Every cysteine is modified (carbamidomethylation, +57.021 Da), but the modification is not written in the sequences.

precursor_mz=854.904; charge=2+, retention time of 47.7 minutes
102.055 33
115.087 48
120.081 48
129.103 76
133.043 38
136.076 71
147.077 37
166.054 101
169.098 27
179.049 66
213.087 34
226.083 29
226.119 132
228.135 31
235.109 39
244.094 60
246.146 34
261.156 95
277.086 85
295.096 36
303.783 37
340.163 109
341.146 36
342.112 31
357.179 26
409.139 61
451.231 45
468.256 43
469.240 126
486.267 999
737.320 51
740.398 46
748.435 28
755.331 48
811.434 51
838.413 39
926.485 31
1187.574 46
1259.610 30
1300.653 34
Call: KEELETTLNELNEM(+15.99)
Posterior probability: 0.85
Alternatives: none
Calculated monoisotopic mass: 1707.7873 Da | Intensity explained: 14% | Bonds covered: 4 of 13 | Neutral mass: 1707.793 Da | Cleavage: one end was not made by the enzyme
Fragment matches: immonium E at 102.055; y1 at 166.054; y2-H2O at 277.086; y2 at 295.096; y3 at 409.139; b8-H2O at 926.485; b10 at 1187.574; b11 at 1300.653

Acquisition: Species: Actinia fragacea. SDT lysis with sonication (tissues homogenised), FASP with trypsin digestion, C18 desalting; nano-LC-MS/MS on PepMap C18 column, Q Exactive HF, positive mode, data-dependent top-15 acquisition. Protease: trypsin. For these measurements the instrument was Q Exactive HF and fragmentation was done by HCD.